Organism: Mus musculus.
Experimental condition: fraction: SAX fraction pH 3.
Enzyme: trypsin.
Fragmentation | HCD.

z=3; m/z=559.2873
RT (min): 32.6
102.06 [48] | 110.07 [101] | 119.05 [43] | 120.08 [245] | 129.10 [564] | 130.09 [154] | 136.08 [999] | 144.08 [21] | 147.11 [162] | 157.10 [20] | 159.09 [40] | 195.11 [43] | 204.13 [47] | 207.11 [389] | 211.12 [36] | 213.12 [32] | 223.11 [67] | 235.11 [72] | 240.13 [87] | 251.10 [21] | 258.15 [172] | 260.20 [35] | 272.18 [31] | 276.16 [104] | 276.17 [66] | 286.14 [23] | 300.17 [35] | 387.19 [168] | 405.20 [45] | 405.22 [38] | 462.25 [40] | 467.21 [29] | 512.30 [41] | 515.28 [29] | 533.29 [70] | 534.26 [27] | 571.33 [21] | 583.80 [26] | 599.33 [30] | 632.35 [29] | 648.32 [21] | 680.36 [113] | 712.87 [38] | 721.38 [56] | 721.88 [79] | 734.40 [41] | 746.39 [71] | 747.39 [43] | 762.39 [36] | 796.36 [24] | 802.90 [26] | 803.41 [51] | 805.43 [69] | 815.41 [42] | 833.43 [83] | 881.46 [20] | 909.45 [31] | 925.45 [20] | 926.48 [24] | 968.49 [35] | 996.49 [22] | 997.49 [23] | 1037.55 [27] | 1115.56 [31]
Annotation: 102.06 [imm. E], 120.08 [imm. F], 129.10 [y1-H2O], 130.09 [y1-NH3], 136.08 [imm. Y], 147.11 [y1], 207.11 [a2], 223.11 [internal SY-CO], 235.11 [b2], 251.10 [internal SY], 258.15 [y2-H2O], 276.16 [y2], 276.17 [internal FK], 387.19 [y3-H2O], 405.20 [y3], 405.22 [internal FKE], 462.25 [b4], 515.28 [y4-H2O], 533.29 [y4], 534.26 [internal FKEE], 632.35 [b6], 680.36 [y5], 712.87 [y12-NH3²⁺], 721.38 [y12²⁺], 721.88 [y12²⁺ iso1], 746.39 [b7], 802.90 [y13²⁺], 805.43 [a8], 815.41 [b8-H2O], 833.43 [b8], 968.49 [a9], 996.49 [b9], 997.49 [b9 iso1]
Proposed peptide: AYARIGNSYFKEEK (confidence 99%)
Elemental formula: C76H114N20O23 | Monoisotopic mass: 1674.8366 Da | Matched intensity: 79% | Measured neutral mass: 1674.840 Da | Order taken from the database: A3-R4, I5-G6